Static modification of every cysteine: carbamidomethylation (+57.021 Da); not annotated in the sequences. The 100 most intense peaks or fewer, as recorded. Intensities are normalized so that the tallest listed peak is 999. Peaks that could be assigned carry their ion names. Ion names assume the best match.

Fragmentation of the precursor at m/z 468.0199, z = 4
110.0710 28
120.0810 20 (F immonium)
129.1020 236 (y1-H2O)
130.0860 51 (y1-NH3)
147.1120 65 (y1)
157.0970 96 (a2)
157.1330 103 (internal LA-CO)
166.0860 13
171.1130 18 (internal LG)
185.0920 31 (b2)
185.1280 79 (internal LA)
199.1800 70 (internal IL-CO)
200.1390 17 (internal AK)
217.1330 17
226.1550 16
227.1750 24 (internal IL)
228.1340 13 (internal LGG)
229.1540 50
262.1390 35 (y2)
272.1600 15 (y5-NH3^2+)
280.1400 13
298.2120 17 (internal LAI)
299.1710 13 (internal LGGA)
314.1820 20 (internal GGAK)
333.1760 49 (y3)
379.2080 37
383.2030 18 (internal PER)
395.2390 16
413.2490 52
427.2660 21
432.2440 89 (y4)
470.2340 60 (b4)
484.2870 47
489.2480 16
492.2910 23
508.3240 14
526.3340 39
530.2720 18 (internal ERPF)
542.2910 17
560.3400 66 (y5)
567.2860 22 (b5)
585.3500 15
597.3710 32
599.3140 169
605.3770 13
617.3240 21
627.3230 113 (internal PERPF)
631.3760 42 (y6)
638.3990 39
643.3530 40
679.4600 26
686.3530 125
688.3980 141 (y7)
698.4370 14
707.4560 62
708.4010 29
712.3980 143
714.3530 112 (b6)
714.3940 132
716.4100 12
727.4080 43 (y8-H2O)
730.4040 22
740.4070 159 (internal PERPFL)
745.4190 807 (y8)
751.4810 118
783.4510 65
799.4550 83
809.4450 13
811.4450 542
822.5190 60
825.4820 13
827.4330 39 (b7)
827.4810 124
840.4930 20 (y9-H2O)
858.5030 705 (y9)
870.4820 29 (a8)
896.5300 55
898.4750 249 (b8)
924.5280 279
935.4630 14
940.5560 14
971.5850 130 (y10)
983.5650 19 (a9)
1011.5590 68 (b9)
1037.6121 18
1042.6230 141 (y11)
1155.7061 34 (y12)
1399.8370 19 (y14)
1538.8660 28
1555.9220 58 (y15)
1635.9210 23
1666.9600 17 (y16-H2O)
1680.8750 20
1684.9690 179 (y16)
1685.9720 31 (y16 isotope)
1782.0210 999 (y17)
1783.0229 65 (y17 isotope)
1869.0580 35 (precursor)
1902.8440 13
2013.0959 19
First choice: SPERPFLAILGGAKVADK (confident)
Molecular formula: C85H141N23O24
Share of listed intensity explained: 66%
Bond coverage: 17 of 17
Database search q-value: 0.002
Protein match: Phosphoglycerate kinase 1 (PGK1, P00558)
Location: 203-220
Precursor neutral mass: 1868.050 Da
Residues whose order the peaks leave open: none

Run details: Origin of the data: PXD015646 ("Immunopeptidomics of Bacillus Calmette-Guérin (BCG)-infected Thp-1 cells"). Digestion enzyme: none used. Instrument = Orbitrap Fusion Lumos.